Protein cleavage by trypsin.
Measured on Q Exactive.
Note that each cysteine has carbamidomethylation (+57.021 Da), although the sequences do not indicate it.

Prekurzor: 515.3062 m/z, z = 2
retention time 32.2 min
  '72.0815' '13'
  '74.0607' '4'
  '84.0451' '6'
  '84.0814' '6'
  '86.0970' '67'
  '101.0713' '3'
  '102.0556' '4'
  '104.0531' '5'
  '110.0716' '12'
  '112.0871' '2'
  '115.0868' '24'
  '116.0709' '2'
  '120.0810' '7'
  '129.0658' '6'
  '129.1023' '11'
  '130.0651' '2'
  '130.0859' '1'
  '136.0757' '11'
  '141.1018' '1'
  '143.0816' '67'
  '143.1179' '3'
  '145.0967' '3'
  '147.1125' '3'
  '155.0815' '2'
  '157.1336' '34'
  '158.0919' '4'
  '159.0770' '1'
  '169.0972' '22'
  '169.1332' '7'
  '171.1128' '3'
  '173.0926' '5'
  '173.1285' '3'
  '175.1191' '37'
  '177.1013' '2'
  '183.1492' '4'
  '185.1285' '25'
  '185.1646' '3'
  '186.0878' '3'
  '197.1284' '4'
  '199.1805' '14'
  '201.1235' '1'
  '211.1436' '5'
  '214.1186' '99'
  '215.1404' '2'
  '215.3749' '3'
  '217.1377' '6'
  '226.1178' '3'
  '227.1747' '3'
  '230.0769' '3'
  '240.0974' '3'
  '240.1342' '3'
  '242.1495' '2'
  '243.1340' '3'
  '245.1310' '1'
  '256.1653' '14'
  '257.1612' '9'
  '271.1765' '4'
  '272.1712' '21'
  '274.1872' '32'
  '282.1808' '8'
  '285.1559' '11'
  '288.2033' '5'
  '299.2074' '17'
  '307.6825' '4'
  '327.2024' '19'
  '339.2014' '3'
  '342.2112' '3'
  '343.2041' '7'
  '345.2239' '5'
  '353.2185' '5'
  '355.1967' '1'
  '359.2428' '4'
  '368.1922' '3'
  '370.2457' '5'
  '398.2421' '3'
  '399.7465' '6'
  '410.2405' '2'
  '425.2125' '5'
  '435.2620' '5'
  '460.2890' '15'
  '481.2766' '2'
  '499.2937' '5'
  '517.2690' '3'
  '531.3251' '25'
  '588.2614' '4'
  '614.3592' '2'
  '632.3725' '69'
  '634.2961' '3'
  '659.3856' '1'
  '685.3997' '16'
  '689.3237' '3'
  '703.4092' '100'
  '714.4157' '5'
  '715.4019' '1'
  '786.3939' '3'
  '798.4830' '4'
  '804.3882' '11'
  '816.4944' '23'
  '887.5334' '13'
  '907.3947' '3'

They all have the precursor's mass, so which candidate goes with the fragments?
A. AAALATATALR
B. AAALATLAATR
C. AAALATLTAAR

Best fit: A
Matching the b and y ions to the spectrum gives 13 for A, 11 for B and 11 for C.

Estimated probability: 0.99
Marked peaks:
74.0607	immonium T
86.0970	immonium L/I
112.0871	immonium R-NH3
115.0868	a(2)
143.0816	b(2)
145.0967	int. AT-CO
155.0815	int. AT-H2O
157.1336	int. AL-CO
158.0919	y(1)-NH3
173.0926	int. AT
175.1191	y(1)
185.1285	int. AL
214.1186	b(3)
256.1653	int. AAL
257.1612	y(5)-H2O^2+
271.1765	y(2)-NH3
288.2033	y(2)
299.2074	a(4)
307.6825	y(6)-H2O^2+
327.2024	b(4)
342.2112	y(3)-NH3
343.2041	y(7)-H2O^2+
359.2428	y(3)
370.2457	a(5)
398.2421	b(5)
399.7465	y(8)-H2O^2+
435.2620	y(9)-H2O^2+
460.2890	y(4)
481.2766	b(6)-H2O
531.3251	y(5)
614.3592	y(6)-H2O
632.3725	y(6)
685.3997	y(7)-H2O
703.4092	y(7)
798.4830	y(8)-H2O
816.4944	y(8)
887.5334	y(9)